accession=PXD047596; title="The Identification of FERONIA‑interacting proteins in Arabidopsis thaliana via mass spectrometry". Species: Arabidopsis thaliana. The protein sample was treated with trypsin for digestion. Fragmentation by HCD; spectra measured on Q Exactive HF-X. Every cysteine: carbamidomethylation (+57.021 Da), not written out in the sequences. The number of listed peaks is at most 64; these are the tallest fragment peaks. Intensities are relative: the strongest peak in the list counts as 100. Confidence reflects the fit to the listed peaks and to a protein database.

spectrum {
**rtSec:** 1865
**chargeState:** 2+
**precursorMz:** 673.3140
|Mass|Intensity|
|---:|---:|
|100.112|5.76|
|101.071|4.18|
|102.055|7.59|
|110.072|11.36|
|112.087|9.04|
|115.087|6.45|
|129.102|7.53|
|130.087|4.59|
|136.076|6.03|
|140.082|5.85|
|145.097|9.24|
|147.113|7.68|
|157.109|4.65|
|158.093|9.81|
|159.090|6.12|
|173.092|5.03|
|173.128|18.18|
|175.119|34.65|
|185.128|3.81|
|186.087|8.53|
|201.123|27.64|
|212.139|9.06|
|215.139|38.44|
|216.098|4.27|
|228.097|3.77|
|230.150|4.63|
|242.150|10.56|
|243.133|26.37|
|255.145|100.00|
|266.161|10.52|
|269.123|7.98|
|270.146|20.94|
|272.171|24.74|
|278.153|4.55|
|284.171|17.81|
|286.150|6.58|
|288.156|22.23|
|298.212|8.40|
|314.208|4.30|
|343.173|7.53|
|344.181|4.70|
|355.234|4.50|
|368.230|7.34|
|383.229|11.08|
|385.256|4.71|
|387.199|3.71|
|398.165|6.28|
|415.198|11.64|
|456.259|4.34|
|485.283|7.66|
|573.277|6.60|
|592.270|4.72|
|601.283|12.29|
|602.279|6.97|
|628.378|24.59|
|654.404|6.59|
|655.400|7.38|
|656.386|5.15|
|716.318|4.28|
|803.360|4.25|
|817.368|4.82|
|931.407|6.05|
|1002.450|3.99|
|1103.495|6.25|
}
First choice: LETANTDWMHK
How sure: 99%
Could also be: none
PTMs: none
Molecular formula: C58H88N16O19S
Theoretical neutral mass: 1344.6132 Da
Mass error: +0.2 ppm
Explained intensity: 26%
Bonds covered: 8 of 10
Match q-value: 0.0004
Annotation: y1 at 147.11 | y2 at 284.17 | y4 at 601.28 | y5 at 716.32 | y6 at 817.37 | y8 at 1002.45 | y9 at 1103.50 | b2 at 243.13 | b3 at 344.18 | b8 at 931.41 | y1-H2O at 129.10 | y1-NH3 at 130.09 | y2-H2O at 266.16 | a2 at 215.14 | immonium E at 102.06 | immonium H at 110.07 | immonium W at 159.09